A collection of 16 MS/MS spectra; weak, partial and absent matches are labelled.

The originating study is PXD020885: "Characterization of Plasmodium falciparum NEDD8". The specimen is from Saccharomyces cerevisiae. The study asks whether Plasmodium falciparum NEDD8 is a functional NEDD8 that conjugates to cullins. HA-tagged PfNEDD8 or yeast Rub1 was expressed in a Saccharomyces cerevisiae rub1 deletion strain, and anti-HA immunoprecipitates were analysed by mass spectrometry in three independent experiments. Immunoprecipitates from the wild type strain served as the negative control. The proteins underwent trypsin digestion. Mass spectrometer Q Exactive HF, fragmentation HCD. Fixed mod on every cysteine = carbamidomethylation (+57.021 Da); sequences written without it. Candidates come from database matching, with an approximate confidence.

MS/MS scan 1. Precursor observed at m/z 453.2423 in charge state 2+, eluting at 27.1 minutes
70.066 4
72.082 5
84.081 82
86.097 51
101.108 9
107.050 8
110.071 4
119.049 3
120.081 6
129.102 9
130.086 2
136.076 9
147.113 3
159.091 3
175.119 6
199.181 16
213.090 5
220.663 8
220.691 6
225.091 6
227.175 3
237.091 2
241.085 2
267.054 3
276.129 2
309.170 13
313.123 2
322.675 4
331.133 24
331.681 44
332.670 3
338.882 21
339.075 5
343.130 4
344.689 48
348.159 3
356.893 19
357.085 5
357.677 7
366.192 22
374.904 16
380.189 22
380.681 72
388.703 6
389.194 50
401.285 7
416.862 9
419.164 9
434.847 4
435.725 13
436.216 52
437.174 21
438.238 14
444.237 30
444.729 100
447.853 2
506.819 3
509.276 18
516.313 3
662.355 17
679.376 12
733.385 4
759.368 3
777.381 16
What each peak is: 147.113 = y1 +K, 662.355 = y6, 331.681 = y6(2+), 777.381 = y7 +D, 389.194 = y7(2+), 759.368 = b7, 380.189 = b7(2+), 129.102 = y1-H2O, 130.086 = y1-NH3, 322.675 = y6-H2O(2+), 380.681 = y7-NH3(2+), 101.108 = a1, 444.237 = precursor-H2O(2+), 444.729 = precursor-NH3(2+), 70.066 = imm. P, 84.081 = imm. K-NH3, 120.081 = imm. F
Putative peptide: KDAAEPFK
Estimated confidence: unlikely

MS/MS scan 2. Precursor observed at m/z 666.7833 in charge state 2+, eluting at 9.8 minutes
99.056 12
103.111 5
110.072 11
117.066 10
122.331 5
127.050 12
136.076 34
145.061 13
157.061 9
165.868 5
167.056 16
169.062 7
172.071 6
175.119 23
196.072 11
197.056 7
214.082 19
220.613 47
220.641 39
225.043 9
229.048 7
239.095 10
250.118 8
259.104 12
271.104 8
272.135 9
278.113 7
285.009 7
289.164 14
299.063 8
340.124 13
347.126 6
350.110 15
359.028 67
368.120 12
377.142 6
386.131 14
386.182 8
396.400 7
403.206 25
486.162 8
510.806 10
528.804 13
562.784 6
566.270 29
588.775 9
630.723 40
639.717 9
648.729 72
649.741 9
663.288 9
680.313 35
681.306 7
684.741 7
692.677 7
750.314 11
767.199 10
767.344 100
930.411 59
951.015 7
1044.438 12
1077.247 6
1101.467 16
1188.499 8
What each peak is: 175.119 = y1 +R, 289.164 = y2 +N, 403.206 = y3 +N, 566.270 = y4 +Y, 680.313 = y5 +N, 767.344 = y6 +S, 930.411 = y7 +Y, 1101.467 = y9 +GN, 1188.499 = y10 +S, 145.061 = b2 +GS, 272.135 = y2-NH3, 386.182 = y3-NH3, 663.288 = y5-NH3, 750.314 = y6-NH3, 127.050 = b2-H2O, 214.082 = b3-H2O, 271.104 = b4-H2O, 386.131 = b5-NH3, 117.066 = a2, 172.071 = internal GN, 250.118 = internal NY-CO, 259.104 = internal SGN, 278.113 = internal NY, 136.076 = imm. Y
Putative peptide: GSSGNYSNYNNR
Estimated confidence: confident
PTMs: none
Chemical formula: C53H77N19O22
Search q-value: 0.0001
Source protein: Protein PSP2 (PSP2, P50109)
Location: 576-587
Stretches of unproven order: G1-S2, G4-N5

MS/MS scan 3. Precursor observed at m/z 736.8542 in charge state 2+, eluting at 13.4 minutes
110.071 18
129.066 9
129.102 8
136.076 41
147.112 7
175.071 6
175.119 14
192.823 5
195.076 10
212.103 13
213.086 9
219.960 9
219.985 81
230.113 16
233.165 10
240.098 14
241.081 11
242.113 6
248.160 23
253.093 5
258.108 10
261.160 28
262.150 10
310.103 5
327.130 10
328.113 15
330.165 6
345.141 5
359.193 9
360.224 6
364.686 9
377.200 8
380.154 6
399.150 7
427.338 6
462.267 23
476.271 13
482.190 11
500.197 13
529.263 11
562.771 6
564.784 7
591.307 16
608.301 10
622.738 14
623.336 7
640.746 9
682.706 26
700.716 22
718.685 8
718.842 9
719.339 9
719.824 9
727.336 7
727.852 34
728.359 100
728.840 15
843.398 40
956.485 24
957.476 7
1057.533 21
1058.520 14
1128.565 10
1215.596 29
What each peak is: 175.119 = y1 +R, 262.150 = y2 +S, 462.267 = y4 +SI, 591.307 = y5 +E, 728.359 = y6 +H, 364.686 = y6(2+), 843.398 = y7 +D, 956.485 = y8 +L, 1057.533 = y9 +T, 529.263 = y9(2+), 1128.565 = y10 +A, 564.784 = y10(2+), 1215.596 = y11 +S, 608.301 = y11(2+), 258.108 = b2 +QE, 345.141 = b3 +S, 240.098 = b2-H2O, 241.081 = b2-NH3, 327.130 = b3-H2O, 328.113 = b3-NH3, 399.150 = b4-NH3, 500.197 = b5-NH3, 727.336 = b7-H2O, 230.113 = a2, 727.852 = precursor-H2O(2+), 253.093 = internal DH, 330.165 = internal TLD, 110.071 = imm. H
Putative peptide: QESATLDHESISR
Estimated confidence: confident
PTMs: none
Chemical formula: C59H97N19O25
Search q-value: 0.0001
Source protein: Manganese resistance protein MNR2 (MNR2, P35724)
Location: 567-579
Stretches of unproven order: Q1-E2, S10-I11

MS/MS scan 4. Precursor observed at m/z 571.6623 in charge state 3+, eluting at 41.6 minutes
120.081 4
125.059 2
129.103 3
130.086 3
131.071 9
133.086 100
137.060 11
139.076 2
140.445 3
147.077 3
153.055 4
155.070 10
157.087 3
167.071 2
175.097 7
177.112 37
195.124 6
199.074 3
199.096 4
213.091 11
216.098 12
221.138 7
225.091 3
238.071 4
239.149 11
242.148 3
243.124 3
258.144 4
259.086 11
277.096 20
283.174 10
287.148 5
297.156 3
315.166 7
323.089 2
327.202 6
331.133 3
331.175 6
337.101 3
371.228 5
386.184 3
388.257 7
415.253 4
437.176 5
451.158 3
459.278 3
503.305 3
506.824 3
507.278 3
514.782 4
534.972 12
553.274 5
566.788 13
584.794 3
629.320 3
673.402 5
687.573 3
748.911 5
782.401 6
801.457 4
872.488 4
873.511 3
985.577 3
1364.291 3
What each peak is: 388.257 = y3 +LQK, 673.402 = y5 +WV, 801.457 = y6 +Q, 872.488 = y7 +A, 985.577 = y8 +L, 216.098 = b2 +TN, 315.166 = b3 +V, 629.320 = b6 +VQS, 129.103 = y1-H2O, 130.086 = y1-NH3, 258.144 = y2-NH3, 371.228 = y3-NH3, 199.074 = b2-NH3, 297.156 = b3-H2O
Putative peptide: TNVVQSVLAQWVLQK
Estimated confidence: probable
PTMs: none
Chemical formula: C78H129N21O22
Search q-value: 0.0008
Source protein: Phosphatidylinositol-3-phosphatase SAC1 (SAC1, P32368)
Location: 399-413
Stretches of unproven order: T1-N2, V4-S6, W11-V12, L13-K15

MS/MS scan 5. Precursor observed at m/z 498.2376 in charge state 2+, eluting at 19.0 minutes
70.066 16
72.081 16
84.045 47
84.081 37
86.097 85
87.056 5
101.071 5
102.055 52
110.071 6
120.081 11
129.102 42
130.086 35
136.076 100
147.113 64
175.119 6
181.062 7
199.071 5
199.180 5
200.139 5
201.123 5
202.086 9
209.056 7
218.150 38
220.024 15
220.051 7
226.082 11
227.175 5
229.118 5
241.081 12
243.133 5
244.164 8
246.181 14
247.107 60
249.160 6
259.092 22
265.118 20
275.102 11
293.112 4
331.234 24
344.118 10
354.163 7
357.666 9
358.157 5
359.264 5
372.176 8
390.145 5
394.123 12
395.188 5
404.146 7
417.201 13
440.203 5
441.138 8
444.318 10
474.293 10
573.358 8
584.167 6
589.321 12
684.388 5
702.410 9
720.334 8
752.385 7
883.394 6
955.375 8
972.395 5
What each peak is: 147.113 = y1 +K, 246.181 = y2 +V, 359.264 = y3 +L, 474.293 = y4 +D, 589.321 = y5 +D, 752.385 = y6 +Y, 129.102 = y1-H2O, 130.086 = y1-NH3, 226.082 = b2-H2O, 102.055 = a1, 394.123 = internal YDD, 72.081 = imm. V, 84.045 = imm. E-H2O, 84.081 = imm. K-NH3, 86.097 = imm. L/I, 87.056 = imm. N, 136.076 = imm. Y
Putative peptide: ENYDDLVK
Estimated confidence: confident
PTMs: none
Chemical formula: C43H66N10O17
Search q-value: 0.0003
Source protein: Putative aldehyde dehydrogenase-like protein YHR039C (MSC7, P38694)
Location: 400-407
Stretches of unproven order: E1-N2

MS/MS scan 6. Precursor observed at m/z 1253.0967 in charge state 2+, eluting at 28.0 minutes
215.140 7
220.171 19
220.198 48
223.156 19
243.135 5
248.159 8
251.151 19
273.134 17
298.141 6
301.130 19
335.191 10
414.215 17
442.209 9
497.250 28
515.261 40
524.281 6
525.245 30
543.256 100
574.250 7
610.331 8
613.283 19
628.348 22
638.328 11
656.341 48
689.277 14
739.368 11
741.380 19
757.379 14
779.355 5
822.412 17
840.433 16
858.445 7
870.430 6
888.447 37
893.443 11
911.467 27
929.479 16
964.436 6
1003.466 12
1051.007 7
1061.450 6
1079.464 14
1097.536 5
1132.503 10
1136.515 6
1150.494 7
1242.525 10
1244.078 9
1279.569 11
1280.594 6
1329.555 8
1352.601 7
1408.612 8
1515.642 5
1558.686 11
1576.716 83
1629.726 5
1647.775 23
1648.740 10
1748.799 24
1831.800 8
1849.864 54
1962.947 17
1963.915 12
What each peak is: 248.159 = y2 +TK, 335.191 = y3 +S, 613.283 = y5 +DY, 741.380 = y6 +K, 888.447 = y7 +F, 1003.466 = y8 +D, 1132.503 = y9 +E, 1279.569 = y10 +F, 1408.612 = y11 +E, 1576.716 = y13 +PA, 1647.775 = y14 +A, 1748.799 = y15 +T, 1849.864 = y16 +T, 1962.947 = y17 +I, 243.135 = b2 +EI, 543.256 = b4 +YH, 656.341 = b5 +I, 757.379 = b6 +T, 858.445 = b7 +T, 929.479 = b8 +A, 870.430 = y7-H2O, 1558.686 = y13-H2O, 1629.726 = y14-H2O, 525.245 = b4-H2O, 638.328 = b5-H2O, 739.368 = b6-H2O, 840.433 = b7-H2O, 911.467 = b8-H2O, 215.140 = a2, 515.261 = a4, 628.348 = a5, 1244.078 = precursor-H2O(2+), 223.156 = internal HI-CO, 251.151 = internal HI, 273.134 = internal YH-CO, 298.141 = internal PAE, 301.130 = internal YH, 414.215 = internal IYH, 574.250 = internal PAEFE, 689.277 = internal PAEFED
Putative peptide: EIYHITTAPAEFEDFKDYSTK
Estimated confidence: confident
PTMs: none
Chemical formula: C115H165N25O38
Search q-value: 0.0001
Source protein: Protein PSP2 (PSP2, P50109)
Location: 194-214
Stretches of unproven order: E1-I2, Y3-H4, P9-A10, D17-Y18, T20-K21

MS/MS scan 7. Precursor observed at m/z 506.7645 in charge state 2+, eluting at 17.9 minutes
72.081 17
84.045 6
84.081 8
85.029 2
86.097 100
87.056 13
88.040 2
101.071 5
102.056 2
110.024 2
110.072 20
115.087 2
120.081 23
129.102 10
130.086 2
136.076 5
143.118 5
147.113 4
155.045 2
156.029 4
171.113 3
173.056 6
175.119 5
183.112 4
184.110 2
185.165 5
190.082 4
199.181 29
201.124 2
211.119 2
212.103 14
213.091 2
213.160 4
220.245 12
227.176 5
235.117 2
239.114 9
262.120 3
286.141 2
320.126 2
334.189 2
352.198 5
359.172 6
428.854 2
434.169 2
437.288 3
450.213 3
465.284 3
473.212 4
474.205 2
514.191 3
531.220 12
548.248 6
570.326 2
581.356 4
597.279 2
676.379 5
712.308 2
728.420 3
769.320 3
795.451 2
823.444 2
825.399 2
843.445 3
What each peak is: 175.119 = y1 +R, 320.126 = b3 +TSM, 434.169 = b4 +N, 531.220 = b5 +P, 465.284 = y4-NH3, 676.379 = y6-NH3, 514.191 = b5-NH3, 86.097 = imm. L/I, 87.056 = imm. N
Putative peptide: TSMNPPPLR
Estimated confidence: probable
PTMs: none
Chemical formula: C43H73N13O13S
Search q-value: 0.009
Source protein: Adaptin medium chain homolog APM2 (APM2, P38700)
Location: 522-530
Stretches of unproven order: T1-M3, P6-L8

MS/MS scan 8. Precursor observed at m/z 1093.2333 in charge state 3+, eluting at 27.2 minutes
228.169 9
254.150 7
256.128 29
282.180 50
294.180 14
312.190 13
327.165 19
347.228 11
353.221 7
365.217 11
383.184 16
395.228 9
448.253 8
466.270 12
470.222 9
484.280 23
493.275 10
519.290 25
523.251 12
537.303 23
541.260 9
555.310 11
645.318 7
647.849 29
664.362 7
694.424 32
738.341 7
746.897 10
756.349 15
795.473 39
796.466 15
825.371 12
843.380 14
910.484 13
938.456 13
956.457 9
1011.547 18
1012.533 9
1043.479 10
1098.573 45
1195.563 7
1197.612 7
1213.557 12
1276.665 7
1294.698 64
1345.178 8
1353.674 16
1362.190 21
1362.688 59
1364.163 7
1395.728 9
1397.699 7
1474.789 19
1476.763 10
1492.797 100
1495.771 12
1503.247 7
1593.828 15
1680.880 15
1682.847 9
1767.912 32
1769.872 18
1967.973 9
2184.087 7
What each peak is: 347.228 = y3 +TVK, 694.424 = y6 +PLH, 795.473 = y7 +T, 910.484 = y8 +D, 1011.547 = y9 +T, 1098.573 = y10 +S, 1294.698 = y12 +PV, 647.849 = y12(2+), 1395.728 = y13 +T, 1492.797 = y14 +P, 746.897 = y14(2+), 1593.828 = y15 +T, 1680.880 = y16 +S, 1767.912 = y17 +S, 1362.190 = y27(2+), 484.280 = b5, 555.310 = b6 +A, 1397.699 = b15, 228.169 = y2-H2O, 1276.665 = y12-H2O, 1474.789 = y14-H2O, 1353.674 = y27-NH3(2+), 256.128 = b3-H2O, 466.270 = b5-H2O, 537.303 = b6-H2O, 254.150 = internal PGV, 282.180 = internal PIA, 294.180 = internal TPI-H2O, 312.190 = internal TPI, 395.228 = internal PTPV, 470.222 = internal PGVES, 541.260 = internal PGVESA, 1362.688 = y27(2+) iso1
Putative peptide: ATTPIAPGVESASQSISSTPTPVSTDTPLHTVK
Estimated confidence: probable
PTMs: none
Chemical formula: C141H233N37O52
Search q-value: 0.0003
Source protein: General negative regulator of transcription subunit 5 (NOT5, Q12514)
Location: 261-293
Stretches of unproven order: A1-I5, P7-S15, P22-V23, P28-H30, T31-K33

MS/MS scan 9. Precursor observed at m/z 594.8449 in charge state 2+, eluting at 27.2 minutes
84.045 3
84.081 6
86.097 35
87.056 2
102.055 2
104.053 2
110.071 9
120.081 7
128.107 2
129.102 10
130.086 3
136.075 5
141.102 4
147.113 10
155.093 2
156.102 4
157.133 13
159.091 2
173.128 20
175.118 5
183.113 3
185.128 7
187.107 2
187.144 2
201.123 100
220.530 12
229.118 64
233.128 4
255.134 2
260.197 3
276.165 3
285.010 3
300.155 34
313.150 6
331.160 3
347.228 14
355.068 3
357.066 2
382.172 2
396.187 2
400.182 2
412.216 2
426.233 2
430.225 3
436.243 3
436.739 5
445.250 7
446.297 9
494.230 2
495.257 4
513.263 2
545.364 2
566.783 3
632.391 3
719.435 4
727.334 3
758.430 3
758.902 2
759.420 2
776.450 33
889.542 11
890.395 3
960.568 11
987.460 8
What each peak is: 147.113 = y1 +K, 260.197 = y2 +I, 347.228 = y3 +S, 446.297 = y4 +V, 545.364 = y5 +V, 632.391 = y6 +S, 719.435 = y7 +S, 776.450 = y8 +G, 889.542 = y9 +L, 960.568 = y10 +A, 229.118 = b2 +DI, 300.155 = b3 +A, 129.102 = y1-H2O, 130.086 = y1-NH3, 759.420 = y8-NH3, 201.123 = a2, 157.133 = internal IA-CO, 185.128 = internal IA, 187.107 = internal SV, 331.160 = internal GSSV, 84.081 = imm. K-NH3, 86.097 = imm. L/I
Putative peptide: DIALGSSVVSIK
Estimated confidence: confident
PTMs: none
Chemical formula: C52H93N13O18
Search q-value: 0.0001
Source protein: Dolichyl-phosphate-mannose--protein mannosyltransferase 2 (PMT2, P31382)
Location: 341-352
Stretches of unproven order: D1-I2

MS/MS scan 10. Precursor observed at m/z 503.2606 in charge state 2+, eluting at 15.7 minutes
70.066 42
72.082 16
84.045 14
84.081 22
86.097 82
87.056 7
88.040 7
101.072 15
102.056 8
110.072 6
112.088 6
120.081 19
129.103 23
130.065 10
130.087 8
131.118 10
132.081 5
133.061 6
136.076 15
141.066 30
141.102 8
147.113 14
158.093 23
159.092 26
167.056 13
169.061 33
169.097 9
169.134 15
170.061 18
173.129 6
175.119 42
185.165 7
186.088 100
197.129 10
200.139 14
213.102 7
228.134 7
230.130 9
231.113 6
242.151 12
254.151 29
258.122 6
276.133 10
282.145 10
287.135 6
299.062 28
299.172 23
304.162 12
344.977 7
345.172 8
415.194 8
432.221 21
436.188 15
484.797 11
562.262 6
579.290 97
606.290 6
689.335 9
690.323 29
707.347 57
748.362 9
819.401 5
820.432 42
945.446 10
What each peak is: 175.119 = y1 +R, 304.162 = y2 +E, 432.221 = y3 +Q, 579.290 = y4 +F, 707.347 = y5 +Q, 820.432 = y6 +L, 186.088 = b2 +AN, 299.172 = b3 +L, 287.135 = y2-NH3, 415.194 = y3-NH3, 562.262 = y4-NH3, 689.335 = y5-H2O, 690.323 = y5-NH3, 345.172 = y5-H2O(2+), 169.061 = b2-NH3, 282.145 = b3-NH3, 158.093 = a2, 200.139 = internal NL-CO, 228.134 = internal NL, 242.151 = internal LQ, 276.133 = internal QF, 84.045 = imm. E-H2O, 86.097 = imm. L/I, 87.056 = imm. N, 101.072 = imm. Q, 102.056 = imm. E, 112.088 = imm. R-NH3, 120.081 = imm. F
Putative peptide: ANLQFQER
Estimated confidence: confident
PTMs: none
Chemical formula: C43H68N14O14
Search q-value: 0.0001
Source protein: Outer spore wall assembly protein SHE10 (SHE10, P53075)
Location: 518-525
Stretches of unproven order: A1-N2

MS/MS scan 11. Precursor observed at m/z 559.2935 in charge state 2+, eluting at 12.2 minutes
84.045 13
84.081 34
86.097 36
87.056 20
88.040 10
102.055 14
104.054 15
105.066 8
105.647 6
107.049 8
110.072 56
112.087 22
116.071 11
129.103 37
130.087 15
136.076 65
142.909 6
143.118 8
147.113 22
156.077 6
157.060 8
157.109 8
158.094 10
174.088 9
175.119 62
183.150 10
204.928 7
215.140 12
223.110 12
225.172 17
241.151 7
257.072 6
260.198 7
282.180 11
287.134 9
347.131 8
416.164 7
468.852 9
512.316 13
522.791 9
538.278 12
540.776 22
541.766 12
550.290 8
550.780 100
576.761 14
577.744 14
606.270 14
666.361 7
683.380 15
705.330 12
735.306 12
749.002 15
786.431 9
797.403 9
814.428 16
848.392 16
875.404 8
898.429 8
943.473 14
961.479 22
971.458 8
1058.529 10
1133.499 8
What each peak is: 175.119 = y1 +R, 606.270 = y5, 735.306 = y6 +E, 848.392 = y7 +I, 961.479 = y8 +L, 512.316 = b4, 683.380 = b6 +NG, 814.428 = b7 +M, 943.473 = b8 +E, 157.109 = y1-H2O, 158.094 = y1-NH3, 287.134 = y2-NH3, 666.361 = b6-NH3, 797.403 = b7-NH3, 786.431 = a7, 550.290 = precursor-H2O(2+), 550.780 = precursor-NH3(2+), 84.045 = imm. E-H2O, 86.097 = imm. L/I, 87.056 = imm. N, 102.055 = imm. E, 104.054 = imm. M, 112.087 = imm. R-NH3
Putative peptide: RLIENGMER
Estimated confidence: confident
PTMs: none
Chemical formula: C45H80N16O15S
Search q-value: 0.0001
Source protein: General negative regulator of transcription subunit 5 (NOT5, Q12514)
Location: 84-92
Stretches of unproven order: N5-G6

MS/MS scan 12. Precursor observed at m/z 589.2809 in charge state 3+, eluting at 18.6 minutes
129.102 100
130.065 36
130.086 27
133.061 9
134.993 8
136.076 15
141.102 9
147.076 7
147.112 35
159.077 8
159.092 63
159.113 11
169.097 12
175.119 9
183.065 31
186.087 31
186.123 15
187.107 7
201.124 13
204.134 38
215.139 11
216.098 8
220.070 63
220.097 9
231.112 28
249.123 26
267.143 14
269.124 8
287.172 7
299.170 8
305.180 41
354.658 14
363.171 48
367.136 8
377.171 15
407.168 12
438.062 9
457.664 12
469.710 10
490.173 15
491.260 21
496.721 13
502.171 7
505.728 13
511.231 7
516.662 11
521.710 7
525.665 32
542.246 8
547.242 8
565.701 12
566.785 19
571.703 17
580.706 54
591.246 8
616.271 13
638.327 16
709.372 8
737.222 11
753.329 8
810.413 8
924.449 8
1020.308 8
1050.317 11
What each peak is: 147.112 = y1 +K, 204.134 = y2 +G, 305.180 = y3 +T, 491.260 = y4 +W, 638.327 = y5 +F, 709.372 = y6 +A, 810.413 = y7 +T, 924.449 = y8 +N, 566.785 = y10(2+) +HA, 129.102 = y1-H2O, 130.086 = y1-NH3, 186.123 = y2-H2O, 187.107 = y2-NH3, 287.172 = y3-H2O, 616.271 = b5-H2O, 753.329 = b6-H2O, 377.171 = b6-H2O(2+), 469.710 = b8-H2O(2+), 249.123 = a2, 367.136 = internal NDH, 159.092 = imm. W
Putative peptide: EFKNDHANTAFWTGK
Estimated confidence: confident
PTMs: none
Chemical formula: C80H112N22O24
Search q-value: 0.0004
Stretches of unproven order: E1-D5, H6-A7

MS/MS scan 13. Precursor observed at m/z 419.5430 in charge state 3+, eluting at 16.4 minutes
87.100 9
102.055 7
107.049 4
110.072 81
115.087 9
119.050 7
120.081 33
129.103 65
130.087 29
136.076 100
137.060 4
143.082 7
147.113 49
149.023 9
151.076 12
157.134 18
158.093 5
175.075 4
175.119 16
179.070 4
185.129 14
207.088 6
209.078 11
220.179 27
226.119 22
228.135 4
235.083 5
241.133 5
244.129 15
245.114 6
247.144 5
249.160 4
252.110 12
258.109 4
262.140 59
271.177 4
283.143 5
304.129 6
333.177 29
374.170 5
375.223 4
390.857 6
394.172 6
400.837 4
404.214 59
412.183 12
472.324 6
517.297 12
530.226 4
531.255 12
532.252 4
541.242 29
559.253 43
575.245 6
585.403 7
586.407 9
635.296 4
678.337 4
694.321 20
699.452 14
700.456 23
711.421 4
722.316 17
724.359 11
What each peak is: 147.113 = y1 +K, 262.140 = y2 +D, 333.177 = y3 +A, 404.214 = y4 +A, 517.297 = y5 +I, 129.103 = y1-H2O, 130.087 = y1-NH3, 244.129 = y2-H2O, 245.114 = y2-NH3, 412.183 = b4-H2O, 207.088 = b4-NH3(2+), 559.253 = b5-H2O, 722.316 = b6-H2O, 102.055 = a1, 115.087 = internal AA-CO, 143.082 = internal AA, 157.134 = internal IA-CO, 185.129 = internal IA, 258.109 = internal AAD, 120.081 = imm. F, 136.076 = imm. Y
Putative peptide: EGDKFYIAADK
Estimated confidence: confident
PTMs: none
Chemical formula: C57H85N13O19
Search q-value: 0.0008
Source protein: H/ACA ribonucleoprotein complex subunit GAR1 (GAR1, P28007)
Location: 105-115
Stretches of unproven order: E1-Y6

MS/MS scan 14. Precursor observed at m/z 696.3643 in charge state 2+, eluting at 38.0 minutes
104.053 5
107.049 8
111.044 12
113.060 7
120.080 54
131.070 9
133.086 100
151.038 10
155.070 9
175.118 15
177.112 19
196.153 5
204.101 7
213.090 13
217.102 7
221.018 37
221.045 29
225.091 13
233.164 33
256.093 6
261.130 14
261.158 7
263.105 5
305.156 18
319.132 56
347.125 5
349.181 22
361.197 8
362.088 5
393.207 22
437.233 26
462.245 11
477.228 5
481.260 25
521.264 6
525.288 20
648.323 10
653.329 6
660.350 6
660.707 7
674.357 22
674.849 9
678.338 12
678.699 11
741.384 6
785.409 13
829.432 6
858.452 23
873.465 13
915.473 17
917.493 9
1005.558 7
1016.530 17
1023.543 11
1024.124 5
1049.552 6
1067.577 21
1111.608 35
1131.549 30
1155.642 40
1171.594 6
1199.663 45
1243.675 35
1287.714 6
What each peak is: 175.118 = y1 +R, 361.197 = y2 +W, 462.245 = y3 +T, 648.323 = y4 +W, 858.452 = y6 +PL, 915.473 = y7 +G, 1016.530 = y8 +T, 1131.549 = y9 +D, 261.158 = b2 +LF, 477.228 = b4 +DT, 233.164 = a2, 120.080 = imm. F
Putative peptide: LFDTGPLWTWR
Estimated confidence: probable
PTMs: none
Chemical formula: C68H94N16O16
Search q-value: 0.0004
Source protein: Acyl-coenzyme A diphosphatase SCS3 (SCS3, P53012)
Location: 275-285
Stretches of unproven order: L1-F2, P6-L7

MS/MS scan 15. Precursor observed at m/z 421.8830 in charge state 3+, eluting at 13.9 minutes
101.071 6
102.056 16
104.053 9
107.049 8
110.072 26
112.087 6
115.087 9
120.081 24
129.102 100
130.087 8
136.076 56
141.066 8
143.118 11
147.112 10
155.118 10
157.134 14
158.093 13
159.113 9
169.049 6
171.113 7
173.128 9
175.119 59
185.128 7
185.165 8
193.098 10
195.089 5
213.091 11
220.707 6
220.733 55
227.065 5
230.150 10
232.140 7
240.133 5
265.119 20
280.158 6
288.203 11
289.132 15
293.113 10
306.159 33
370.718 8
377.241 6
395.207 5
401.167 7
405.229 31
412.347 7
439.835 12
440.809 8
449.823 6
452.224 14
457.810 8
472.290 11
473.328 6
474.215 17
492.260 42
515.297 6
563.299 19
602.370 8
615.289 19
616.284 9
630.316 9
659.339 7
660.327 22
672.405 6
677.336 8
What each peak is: 175.119 = y1 +R, 306.159 = y2 +M, 405.229 = y3 +V, 492.260 = y4 +S, 563.299 = y5 +A, 677.336 = y6 +N, 230.150 = b2 +TK, 474.215 = b4 +ED, 158.093 = y1-NH3, 289.132 = y2-NH3, 659.339 = y6-H2O, 102.056 = imm. E, 104.053 = imm. M, 112.087 = imm. R-NH3
Putative peptide: TKEDINASVMR
Estimated confidence: confident
PTMs: none
Chemical formula: C51H90N16O19S
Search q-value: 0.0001
Source protein: Ribosomal RNA-processing protein 12 (RRP12, Q12754)
Location: 232-242
Stretches of unproven order: T1-K2, E3-D4

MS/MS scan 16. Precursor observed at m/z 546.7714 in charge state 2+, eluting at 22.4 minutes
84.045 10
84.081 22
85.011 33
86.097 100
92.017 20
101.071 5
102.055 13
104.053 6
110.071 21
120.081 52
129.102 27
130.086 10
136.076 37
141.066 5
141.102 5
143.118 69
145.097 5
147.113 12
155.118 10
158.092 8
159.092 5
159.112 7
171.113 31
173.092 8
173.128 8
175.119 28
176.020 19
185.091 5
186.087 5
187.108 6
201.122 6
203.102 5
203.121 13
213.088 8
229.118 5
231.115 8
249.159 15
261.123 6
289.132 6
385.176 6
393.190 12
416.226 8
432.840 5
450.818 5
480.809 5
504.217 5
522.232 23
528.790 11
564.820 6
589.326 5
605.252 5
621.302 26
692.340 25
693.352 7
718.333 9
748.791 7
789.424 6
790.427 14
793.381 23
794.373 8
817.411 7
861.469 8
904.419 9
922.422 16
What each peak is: 175.119 = y1 +R, 393.190 = y3 +SM, 522.232 = y4 +E, 621.302 = y5 +V, 692.340 = y6 +A, 793.381 = y7 +T, 922.422 = y8 +E, 171.113 = b2 +GL, 158.092 = y1-NH3, 289.132 = y2-NH3, 504.217 = y4-H2O, 904.419 = y8-H2O, 143.118 = a2, 145.097 = internal TA-CO, 173.092 = internal TA, 201.122 = internal VE-CO, 229.118 = internal VE, 84.045 = imm. E-H2O, 86.097 = imm. L/I, 102.055 = imm. E, 104.053 = imm. M
Putative peptide: GLETAVESMR
Estimated confidence: confident
PTMs: none
Chemical formula: C44H77N13O17S
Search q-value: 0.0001
Source protein: Serine/threonine-protein kinase RIO2 (RIO2, P40160)
Location: 339-348
Stretches of unproven order: G1-L2, S8-M9